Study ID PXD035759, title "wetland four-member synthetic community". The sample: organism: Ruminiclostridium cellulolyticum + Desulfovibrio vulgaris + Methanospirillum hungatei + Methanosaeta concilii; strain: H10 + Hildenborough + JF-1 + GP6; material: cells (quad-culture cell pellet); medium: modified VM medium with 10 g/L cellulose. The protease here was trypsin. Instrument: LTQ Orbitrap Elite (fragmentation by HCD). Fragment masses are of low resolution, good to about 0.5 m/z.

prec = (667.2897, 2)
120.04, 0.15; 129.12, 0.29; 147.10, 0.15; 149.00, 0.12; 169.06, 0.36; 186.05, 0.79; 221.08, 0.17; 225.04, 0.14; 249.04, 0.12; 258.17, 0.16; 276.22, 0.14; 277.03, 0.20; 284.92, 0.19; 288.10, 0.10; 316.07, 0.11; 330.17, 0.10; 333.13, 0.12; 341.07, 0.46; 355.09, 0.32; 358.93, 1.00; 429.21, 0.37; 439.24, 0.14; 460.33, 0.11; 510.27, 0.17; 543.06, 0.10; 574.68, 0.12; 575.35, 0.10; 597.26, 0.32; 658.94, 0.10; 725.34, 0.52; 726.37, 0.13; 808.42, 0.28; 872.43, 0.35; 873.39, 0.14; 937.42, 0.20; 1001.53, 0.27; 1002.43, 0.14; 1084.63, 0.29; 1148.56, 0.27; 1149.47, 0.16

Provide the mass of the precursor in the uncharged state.
Multiplying (m/z − 1.00728) by 2 gives a neutral mass of 1332.565 Da.

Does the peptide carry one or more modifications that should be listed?
Affirmative: oxidation on M5.

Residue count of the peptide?
Length: 12 residues.

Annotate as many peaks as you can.
y(1) 147.10, y(2) 276.22, y(3) 439.24, y(4) 510.27, y(5) 597.26, y(7) 725.34, y(8) 872.43, y(9) 1001.53, y(10) 1148.56, y(10)++ 574.68, b(2) 186.05, b(3) 333.13, y(1)-H2O 129.12, y(2)-H2O 258.17, b(2)-NH3 169.06, b(3)-NH3 316.07, Imm-F 120.04, y(7) isotope 726.37, y(8) isotope 873.39, y(9) isotope 1002.43, y(10) isotope 1149.47

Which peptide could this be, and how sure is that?
GQFEM[Oxidation]GASAYEK
Confidence: 0.99